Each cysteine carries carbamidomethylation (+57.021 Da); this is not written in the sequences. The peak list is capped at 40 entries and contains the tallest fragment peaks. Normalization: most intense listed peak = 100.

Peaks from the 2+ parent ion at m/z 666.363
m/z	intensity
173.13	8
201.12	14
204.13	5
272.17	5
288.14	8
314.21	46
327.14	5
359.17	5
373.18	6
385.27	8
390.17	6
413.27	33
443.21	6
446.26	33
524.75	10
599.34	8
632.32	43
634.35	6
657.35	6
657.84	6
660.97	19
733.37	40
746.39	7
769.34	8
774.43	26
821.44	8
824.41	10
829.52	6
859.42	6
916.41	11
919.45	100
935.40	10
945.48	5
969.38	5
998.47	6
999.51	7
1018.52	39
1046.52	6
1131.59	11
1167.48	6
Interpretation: SLLVWTGEPTTK (0.99)
Modifications: none
Molecular formula: C61H98N14O19
Explained intensity: 62%
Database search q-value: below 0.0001
Measured neutral mass: 1330.711 Da
Stretches of unproven order: S1-L2, G7-E8, P9-K12
Ions assigned: a2 at 173.13, b2 at 201.12, b3 at 314.21, b4 at 413.27, y4 at 446.26, y6 at 632.32, precursor-H2O^2 at 657.35, y7 at 733.37, y8 at 919.45, y9 at 1018.52, y10 at 1131.59

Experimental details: enzyme=trypsin.